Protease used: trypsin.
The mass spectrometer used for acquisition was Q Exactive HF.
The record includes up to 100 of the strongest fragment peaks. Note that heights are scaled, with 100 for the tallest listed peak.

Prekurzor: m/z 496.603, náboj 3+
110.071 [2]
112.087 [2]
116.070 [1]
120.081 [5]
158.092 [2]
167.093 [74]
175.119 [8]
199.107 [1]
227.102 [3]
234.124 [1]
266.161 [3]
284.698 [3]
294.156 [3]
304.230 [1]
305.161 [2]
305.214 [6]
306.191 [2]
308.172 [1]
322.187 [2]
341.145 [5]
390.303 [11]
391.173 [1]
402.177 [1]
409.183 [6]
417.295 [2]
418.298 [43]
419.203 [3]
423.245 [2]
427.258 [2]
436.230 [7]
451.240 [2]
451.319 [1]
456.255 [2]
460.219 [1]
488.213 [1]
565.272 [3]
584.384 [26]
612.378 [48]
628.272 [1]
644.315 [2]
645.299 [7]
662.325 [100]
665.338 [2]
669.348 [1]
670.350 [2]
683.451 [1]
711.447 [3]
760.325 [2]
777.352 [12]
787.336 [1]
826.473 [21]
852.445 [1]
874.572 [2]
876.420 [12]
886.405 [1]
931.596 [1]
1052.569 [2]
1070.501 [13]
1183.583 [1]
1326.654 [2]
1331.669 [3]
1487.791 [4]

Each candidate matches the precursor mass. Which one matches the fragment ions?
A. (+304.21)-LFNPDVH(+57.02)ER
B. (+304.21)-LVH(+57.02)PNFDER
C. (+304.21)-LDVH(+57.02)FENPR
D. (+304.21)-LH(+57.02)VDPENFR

(+304.21)-LH(+57.02)VDPENFR, candidate D.

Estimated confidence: 90%
Marked peaks: imm H (110.07); imm R-NH3 (112.09); imm F (120.08); y1-NH3 (158.09); y1 (175.12); int PE-CO (199.11); int PE (227.10); int H(+57.02)V-CO (266.16); int H(+57.02)V (294.16); y2-NH3 (305.16); tag ion (305.21); y2 (322.19); int PEN (341.15); a1 (390.30); int H(+57.02)VD (409.18); b1 (418.30); y3-NH3 (419.20); y3 (436.23); int PENF (488.21); y4 (565.27); a2 (584.38); b2 (612.38); y5-H2O (644.32); y5-NH3 (645.30); y5 (662.33); a3 (683.45); b3 (711.45); y6-NH3 (760.33); y6 (777.35); b4 (826.47); y7 (876.42); b6 (1052.57); y8 (1070.50); precursor (1487.79)